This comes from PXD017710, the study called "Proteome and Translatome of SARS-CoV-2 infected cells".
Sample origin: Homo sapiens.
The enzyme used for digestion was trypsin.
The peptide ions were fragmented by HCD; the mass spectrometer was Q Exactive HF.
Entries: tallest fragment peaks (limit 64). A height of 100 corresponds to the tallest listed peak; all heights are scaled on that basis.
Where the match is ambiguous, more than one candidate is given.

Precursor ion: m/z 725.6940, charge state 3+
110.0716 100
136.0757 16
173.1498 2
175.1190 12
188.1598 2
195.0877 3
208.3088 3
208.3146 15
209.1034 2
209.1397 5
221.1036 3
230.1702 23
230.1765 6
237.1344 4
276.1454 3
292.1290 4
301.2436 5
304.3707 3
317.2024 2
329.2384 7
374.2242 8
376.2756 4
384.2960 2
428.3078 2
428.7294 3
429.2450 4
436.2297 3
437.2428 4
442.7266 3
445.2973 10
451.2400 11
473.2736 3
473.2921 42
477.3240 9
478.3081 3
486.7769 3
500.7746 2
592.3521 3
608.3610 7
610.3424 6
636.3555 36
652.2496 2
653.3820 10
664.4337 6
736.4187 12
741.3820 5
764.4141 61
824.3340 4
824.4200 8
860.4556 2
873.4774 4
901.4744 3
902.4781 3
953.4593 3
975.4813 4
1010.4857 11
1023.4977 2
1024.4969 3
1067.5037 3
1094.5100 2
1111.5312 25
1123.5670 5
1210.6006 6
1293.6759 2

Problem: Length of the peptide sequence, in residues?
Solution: Its length is 18 residues.

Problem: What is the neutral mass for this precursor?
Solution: That works out to 2174.060 Da: (m/z − 1.00728) × 3.

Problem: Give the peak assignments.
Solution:
110.0716 Imm-H
136.0757 Imm-Y
175.1190 y_1
195.0877 int. GH
209.1034 int. HA
209.1397 int. HV-CO
230.1702 cleaved tag
237.1344 int. HV
292.1290 int. YQ
317.2024 b_1
374.2242 b_2
442.7266 b_6-NH3²⁺
445.2973 a_3
451.2400 b_6²⁺
473.2921 b_3
500.7746 b_7²⁺
608.3610 a_4
610.3424 y_6
636.3555 b_4
736.4187 a_5
741.3820 y_7
764.4141 b_5
824.4200 y_8-CH4SO
873.4774 a_6
901.4744 b_6
902.4781 b_6 M+1
953.4593 y_9-CH4SO
1010.4857 y_10-CH4SO
1111.5312 y_11-CH4SO
1210.6006 y_12-CH4SO

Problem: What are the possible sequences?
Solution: (tmt)-SGVYQHVTGEM(ox)MGGHAIR [highly likely]

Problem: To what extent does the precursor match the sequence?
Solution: Calculated m/z 725.6927 implies an error of +1.7 ppm.

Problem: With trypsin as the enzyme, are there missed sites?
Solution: None.

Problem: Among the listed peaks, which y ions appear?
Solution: y1, y6 and y7.